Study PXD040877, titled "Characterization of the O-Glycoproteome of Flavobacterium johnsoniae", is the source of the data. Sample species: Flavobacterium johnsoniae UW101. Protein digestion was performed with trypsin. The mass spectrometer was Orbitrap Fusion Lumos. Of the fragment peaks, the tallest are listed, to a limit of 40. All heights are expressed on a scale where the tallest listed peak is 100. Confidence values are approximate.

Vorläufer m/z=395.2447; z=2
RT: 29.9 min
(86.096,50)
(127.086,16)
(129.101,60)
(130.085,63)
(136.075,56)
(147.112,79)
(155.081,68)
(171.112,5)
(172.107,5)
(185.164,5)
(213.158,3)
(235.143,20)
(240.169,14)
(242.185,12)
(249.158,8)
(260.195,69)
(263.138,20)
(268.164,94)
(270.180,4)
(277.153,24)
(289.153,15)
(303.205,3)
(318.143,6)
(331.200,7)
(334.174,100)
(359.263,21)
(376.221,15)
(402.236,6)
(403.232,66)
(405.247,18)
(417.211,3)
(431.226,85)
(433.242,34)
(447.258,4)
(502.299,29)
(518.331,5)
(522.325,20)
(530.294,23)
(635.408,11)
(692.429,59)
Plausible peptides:
1. PGLYVLK 0.99
Calculated mass: 788.4796 Da
Error: -6.0 ppm
Share of listed intensity explained: 94%
Bond coverage: 6 of 6
Protein: Uncharacterized protein (Fjoh_2533, A5FGV6)
Protein's organism: Flavobacterium johnsoniae
Precursor neutral mass: 788.475 Da
Order taken from the database: none
Matched peaks: imm L/I = 86.10 | a2 = 127.09 | y1-H2O = 129.10 | y1-NH3 = 130.09 | imm Y = 136.08 | y1 = 147.11 | b2 = 155.08 | internal GL = 171.11 | internal VL-CO = 185.16 | internal VL = 213.16 | internal YV-CO = 235.14 | a3 = 240.17 | y2-H2O = 242.19 | internal LY-CO = 249.16 | y2 = 260.20 | internal YV = 263.14 | b3 = 268.16 | internal LY = 277.15 | internal GLY = 334.17 | y3 = 359.26 | internal LYV = 376.22 | a4 = 403.23 | b4 = 431.23 | internal GLYV = 433.24 | a5 = 502.30 | y4 = 522.33 | b5 = 530.29 | y5 = 635.41 | y6 = 692.43